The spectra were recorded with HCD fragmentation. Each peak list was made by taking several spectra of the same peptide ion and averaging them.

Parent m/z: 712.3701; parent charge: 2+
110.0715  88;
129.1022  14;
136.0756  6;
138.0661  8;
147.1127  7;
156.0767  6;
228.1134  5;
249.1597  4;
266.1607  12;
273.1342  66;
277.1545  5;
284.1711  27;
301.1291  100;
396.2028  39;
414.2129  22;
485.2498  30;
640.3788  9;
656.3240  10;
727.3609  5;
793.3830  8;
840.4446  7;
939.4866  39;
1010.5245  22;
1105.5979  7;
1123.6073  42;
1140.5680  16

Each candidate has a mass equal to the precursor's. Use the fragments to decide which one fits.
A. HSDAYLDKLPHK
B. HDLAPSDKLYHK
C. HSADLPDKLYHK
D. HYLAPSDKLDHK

HYLAPSDKLDHK, listed as D. Match counts for b and y ions: 3 for A, 3 for B, 3 for C and 10 for D.

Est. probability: 99%
Labelled peaks: immonium H 110.0715, y1-H2O 129.1022, immonium Y 136.0756, y1 147.1127, internal YL-CO 249.1597, y2-H2O 266.1607, a2 273.1342, internal YL 277.1545, y2 284.1711, b2 301.1291, b3-H2O 396.2028, b3 414.2129, b4 485.2498, y5 640.3788, internal PSDKLD 656.3240, y8 939.4866, y9 1010.5245, y10-H2O 1105.5979, y10 1123.6073, b10 1140.5680